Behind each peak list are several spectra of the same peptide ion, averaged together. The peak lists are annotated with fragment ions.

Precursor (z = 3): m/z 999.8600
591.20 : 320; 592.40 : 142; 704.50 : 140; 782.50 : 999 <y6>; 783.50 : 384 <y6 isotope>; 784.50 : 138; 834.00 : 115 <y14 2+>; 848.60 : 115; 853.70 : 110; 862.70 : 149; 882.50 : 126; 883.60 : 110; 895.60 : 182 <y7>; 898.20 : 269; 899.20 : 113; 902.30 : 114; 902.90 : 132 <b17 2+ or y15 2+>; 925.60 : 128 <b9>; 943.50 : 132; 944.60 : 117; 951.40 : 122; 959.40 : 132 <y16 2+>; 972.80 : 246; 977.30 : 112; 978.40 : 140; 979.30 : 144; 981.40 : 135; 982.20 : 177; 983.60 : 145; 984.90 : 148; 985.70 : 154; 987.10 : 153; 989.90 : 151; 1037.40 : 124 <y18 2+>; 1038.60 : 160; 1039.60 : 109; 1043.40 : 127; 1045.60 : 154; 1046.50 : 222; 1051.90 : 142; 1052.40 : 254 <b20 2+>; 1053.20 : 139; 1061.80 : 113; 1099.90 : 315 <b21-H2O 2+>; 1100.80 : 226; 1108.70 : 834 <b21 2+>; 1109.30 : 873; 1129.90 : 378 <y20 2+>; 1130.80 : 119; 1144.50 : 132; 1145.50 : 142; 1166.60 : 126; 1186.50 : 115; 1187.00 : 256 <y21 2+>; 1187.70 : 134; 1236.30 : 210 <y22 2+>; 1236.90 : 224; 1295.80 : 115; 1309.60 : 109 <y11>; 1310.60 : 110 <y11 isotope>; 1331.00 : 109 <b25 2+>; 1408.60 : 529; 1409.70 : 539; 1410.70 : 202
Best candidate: GLWAVVNNAGVLHFPIDGELIPM[Oxidation]TVYR
ID confidence: fairly confident, 90%
Other possibilities: n/a
Monoisotopic mass: 2996.5582 Da; Bond coverage: 10 of 26; Source protein: Estradiol 17-beta-dehydrogenase 2 (Hsd17b2, Q62730); Organism: Rattus norvegicus; Stretches of unproven order: G1-V5, N8-A9, G10-V11, L12-H13, F14-I16, D17-L20, P22-V25, Y26-R27

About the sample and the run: Material from Rattus norvegicus was analysed. Frag. method: CID. Expect fragment mass errors of up to 0.5 m/z.